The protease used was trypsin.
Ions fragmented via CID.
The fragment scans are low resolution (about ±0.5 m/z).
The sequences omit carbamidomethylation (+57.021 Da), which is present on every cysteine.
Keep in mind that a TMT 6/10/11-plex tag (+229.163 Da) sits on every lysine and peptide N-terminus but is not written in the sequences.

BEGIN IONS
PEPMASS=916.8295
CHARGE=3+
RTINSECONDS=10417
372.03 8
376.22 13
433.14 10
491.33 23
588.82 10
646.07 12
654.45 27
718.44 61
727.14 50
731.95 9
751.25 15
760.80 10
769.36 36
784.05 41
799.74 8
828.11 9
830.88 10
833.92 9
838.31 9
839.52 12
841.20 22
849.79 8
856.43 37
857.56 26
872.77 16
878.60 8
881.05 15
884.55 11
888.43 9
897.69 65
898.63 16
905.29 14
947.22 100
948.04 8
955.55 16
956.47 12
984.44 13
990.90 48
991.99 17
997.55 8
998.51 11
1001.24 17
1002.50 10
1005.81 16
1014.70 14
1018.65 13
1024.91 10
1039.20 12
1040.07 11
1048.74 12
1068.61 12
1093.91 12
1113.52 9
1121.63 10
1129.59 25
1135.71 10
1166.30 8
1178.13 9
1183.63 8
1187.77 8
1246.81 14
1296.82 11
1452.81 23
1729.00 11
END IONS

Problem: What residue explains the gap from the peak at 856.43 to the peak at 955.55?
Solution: A gap of 99.12 fits valine (V), residue mass 99.07.

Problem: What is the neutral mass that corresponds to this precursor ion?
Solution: In daltons, 2747.467, from (m/z − 1.00728) × 3.

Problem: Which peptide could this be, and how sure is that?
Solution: QLESFYIQTLLDIVSDYDK
P(correct): 99%
Other contenders: none

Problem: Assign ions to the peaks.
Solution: 947.22 = b14(2+), 897.69 = b13(2+), 727.14 = b10(2+), 990.90 = b15(2+), 856.43 = y5, 769.36 = y4, 654.45 = y3, 857.56 = y5 iso1, 1129.59 = b17(2+), 1452.81 = b10, 491.33 = y2, 841.20 = b12(2+), 955.55 = y6, 376.22 = y1, 1068.61 = y7, 956.47 = y6 iso1, 1039.20 = b16-H2O(2+), 1296.82 = y9, 1178.13 = b18-H2O(2+), 997.55 = b6, 1183.63 = y8

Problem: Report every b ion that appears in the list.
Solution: b6, b10, b12, b13, b14, b15 and b17.

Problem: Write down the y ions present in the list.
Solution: y1, y2, y3, y4, y5, y6, y7, y8 and y9.

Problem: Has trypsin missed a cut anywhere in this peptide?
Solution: None.

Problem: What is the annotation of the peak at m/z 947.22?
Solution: Identity of m/z 947.22: b14(2+) - the first 14 residues (QLESFYIQTLLDIV), charge 2+.